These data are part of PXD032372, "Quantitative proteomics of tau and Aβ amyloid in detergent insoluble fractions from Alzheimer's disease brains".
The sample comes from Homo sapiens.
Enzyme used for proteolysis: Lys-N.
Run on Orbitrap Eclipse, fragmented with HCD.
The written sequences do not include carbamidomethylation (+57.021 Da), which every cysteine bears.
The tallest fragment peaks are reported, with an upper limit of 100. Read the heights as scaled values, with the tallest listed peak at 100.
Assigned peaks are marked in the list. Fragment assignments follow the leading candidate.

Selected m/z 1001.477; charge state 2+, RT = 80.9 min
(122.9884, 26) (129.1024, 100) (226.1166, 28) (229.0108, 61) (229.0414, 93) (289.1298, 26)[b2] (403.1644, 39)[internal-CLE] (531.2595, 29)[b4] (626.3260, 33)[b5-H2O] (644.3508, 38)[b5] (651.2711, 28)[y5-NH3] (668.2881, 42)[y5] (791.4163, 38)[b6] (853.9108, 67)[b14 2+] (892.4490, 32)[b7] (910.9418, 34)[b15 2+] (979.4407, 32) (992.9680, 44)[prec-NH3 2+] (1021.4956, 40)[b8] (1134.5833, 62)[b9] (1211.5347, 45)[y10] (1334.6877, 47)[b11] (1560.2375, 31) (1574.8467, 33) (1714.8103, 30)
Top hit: KCLELFTELAEDKENY
Probability correct: 0.99
Modifications: only the fixed ones
Share of listed intensity explained: 60%
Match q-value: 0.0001
Protein's organism: Homo sapiens
Order taken from the database: K1-C2, L3-E4, A10-E11, D12-E14